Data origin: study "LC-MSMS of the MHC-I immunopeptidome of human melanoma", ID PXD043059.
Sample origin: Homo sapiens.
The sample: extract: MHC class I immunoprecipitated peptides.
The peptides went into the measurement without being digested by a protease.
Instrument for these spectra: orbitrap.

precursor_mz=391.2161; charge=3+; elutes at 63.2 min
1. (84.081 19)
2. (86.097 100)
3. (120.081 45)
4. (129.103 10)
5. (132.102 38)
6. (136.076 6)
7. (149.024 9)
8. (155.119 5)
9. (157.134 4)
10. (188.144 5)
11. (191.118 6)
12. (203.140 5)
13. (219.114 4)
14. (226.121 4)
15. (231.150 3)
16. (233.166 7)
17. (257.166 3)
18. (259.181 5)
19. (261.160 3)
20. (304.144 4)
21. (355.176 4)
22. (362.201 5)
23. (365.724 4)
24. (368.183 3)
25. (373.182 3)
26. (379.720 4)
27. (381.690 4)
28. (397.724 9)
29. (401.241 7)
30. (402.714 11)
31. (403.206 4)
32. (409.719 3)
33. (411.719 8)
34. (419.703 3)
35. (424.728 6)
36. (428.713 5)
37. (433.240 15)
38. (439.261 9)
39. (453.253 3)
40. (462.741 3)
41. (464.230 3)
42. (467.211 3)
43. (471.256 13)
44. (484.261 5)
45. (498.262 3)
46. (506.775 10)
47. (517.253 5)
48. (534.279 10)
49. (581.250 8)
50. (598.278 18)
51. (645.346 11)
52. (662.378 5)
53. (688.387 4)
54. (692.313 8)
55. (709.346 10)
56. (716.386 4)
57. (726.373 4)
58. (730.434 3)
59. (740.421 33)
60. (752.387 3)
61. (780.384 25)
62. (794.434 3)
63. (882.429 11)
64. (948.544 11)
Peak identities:
y1 +I 132.102
y2 +A 203.140
b2 +RM(+15.99) 304.144
b3 +Y 467.211
b4 +N 581.250
b5 +K 709.346
b5^2+ 355.176
b6^2+ +I 411.719
b4-64 517.253
b5-64 645.346
b5-17 692.313
b6-18^2+ 402.714
b6-17^2+ 403.206
int(FA-28) 191.118
int(FA) 219.114
int(IF-28) 233.166
int(IF) 261.160
immonium K-17 84.081
immonium L/I 86.097
immonium F 120.081
immonium Y 136.076
Suggested sequence: RM(+15.99)YNKIFAI [near certain, 99%]
Modified residues: oxidation on M2
Calculated monoisotopic mass: 1170.6220 Da
Precursor mass error: +3.9 ppm
From protein: Hexokinase HKDC1 (HKDC1, Q2TB90)